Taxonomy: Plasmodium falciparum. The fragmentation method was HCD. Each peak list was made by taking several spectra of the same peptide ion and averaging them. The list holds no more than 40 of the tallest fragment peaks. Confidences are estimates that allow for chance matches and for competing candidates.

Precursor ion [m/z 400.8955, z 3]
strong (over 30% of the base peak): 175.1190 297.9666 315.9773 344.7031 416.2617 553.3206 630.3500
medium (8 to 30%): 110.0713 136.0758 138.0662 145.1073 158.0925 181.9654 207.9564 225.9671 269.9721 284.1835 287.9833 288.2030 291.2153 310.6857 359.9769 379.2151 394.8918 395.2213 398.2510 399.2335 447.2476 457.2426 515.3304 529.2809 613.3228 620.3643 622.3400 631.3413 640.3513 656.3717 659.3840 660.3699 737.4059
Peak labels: 175.1190 y1 +R | 288.2030 y2 +L | 416.2617 y3 +Q | 553.3206 y4 +H | 640.3513 y5 +S | 737.4059 y6 +P | 457.2426 b6^2+ | 158.0925 y1-17 | 398.2510 y3-18 | 399.2335 y3-17 | 622.3400 y5-18 | 447.2476 b2-17 | 630.3500 b4-18 | 394.8918 prec-18^3+ | 395.2213 prec-17^3+ | 379.2151 internal HQL | 110.0713 Imm-H | 136.0758 Imm-Y | 145.1073 cleaved tag
Proposed sequence: (itraq4)-RYPSHQLR, 0.99
PTMs: an iTRAQ 4-plex tag on the N-terminus
Theoretical neutral mass: 1199.6645 Da
Order not fixed by the main ion series: R1-Y2